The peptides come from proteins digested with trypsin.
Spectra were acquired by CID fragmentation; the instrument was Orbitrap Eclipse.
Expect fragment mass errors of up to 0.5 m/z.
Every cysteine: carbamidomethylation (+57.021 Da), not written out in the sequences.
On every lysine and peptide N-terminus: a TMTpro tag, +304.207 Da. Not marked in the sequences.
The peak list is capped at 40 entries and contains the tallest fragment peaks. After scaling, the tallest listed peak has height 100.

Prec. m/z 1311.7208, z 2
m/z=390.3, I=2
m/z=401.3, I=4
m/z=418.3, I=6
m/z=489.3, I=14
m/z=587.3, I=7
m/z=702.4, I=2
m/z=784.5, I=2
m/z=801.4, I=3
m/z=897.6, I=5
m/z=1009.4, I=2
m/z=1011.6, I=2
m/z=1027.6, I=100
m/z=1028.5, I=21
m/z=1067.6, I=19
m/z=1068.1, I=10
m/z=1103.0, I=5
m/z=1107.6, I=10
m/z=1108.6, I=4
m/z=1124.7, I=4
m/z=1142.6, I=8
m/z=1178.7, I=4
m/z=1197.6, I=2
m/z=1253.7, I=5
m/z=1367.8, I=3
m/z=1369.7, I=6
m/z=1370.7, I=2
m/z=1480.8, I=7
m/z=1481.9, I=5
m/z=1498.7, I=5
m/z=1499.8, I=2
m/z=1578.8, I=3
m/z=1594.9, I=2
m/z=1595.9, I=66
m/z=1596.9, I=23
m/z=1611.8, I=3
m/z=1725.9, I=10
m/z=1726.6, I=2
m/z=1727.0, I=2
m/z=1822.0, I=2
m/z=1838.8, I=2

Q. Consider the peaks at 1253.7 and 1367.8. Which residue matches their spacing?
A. Observed difference: 114.1. Matching residue: asparagine (N). Residue mass: 114.0.

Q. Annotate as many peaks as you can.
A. y3 +IIR (401.3), y5 +AD (587.3), y6 +D (702.4), y7 +V (801.4), y9 +PE (1027.6), y10 +D (1142.6), y12 +NL (1369.7), y13 +E (1498.7), y14 +I (1611.8), y15 +N (1725.9), y16 +I (1838.8), y19++ +PPT (1067.6), y20++ +A (1103.0), b1 +I (418.3), b2 +A (489.3), b6 (897.6), b7 +N (1011.6), b8 +I (1124.7), b9 +E (1253.7), b10 +N (1367.8), b11 +L (1480.8), b12 +D (1595.9), b8-NH3 (1107.6), b12-NH3 (1578.8), a1 (390.3), y9 M+1 (1028.5), b8-NH3 M+1 (1108.6), y12 M+1 (1370.7), b11 M+1 (1481.9), y13 M+1 (1499.8), b12 M+1 (1596.9)

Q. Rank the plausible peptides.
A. IAPPTINIENLDPEVDADIIR, 0.99